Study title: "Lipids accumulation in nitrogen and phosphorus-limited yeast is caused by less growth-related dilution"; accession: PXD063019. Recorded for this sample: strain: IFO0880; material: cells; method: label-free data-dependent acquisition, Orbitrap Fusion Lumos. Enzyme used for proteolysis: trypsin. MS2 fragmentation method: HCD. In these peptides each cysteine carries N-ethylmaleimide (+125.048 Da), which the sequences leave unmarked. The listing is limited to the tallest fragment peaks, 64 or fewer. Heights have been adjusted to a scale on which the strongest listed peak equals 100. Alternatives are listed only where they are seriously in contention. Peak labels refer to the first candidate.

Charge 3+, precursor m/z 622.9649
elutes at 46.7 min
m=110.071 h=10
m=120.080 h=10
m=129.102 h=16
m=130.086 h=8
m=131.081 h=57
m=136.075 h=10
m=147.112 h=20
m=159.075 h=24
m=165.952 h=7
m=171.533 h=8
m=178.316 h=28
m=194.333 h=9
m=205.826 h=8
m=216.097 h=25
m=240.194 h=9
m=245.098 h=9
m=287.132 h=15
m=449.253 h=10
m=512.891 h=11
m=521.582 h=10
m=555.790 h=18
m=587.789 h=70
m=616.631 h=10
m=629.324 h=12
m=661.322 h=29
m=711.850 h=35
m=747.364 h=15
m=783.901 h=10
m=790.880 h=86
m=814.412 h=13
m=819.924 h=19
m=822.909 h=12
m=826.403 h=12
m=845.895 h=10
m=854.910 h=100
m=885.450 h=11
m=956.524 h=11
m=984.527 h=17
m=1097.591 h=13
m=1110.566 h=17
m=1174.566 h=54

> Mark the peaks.
147.112 [y1 +K], 1174.566 [y9], 587.789 [y9(2+)], 661.322 [y10(2+) +F], 711.850 [y11(2+) +T], 747.364 [y12(2+) +A], 790.880 [y13(2+) +S], 826.403 [y14(2+) +A], 854.910 [y15(2+) +G], 159.075 [b2 +SA], 216.097 [b3 +G], 287.132 [b4 +A], 129.102 [y1-18], 130.086 [y1-17], 1110.566 [y9-64], 555.790 [y9-64(2+)], 629.324 [y10-64(2+)], 822.909 [y15-64(2+)], 845.895 [y15-18(2+)], 131.081 [a2], 120.080 [imm(F)]

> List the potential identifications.
#1 SAGASATFPM(+15.99)QCSALRK | 98%

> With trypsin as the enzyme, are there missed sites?
1 missed, following R16.

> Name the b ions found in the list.
b2, b3 and b4.

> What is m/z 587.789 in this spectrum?
m/z 587.789 corresponds to y9(2+), i.e. the last 9 residues (PMQCSALRK), charge 2+.

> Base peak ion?
m/z 854.910 represents y15(2+), namely the last 15 residues (GASATFPMQCSALRK), charge 2+.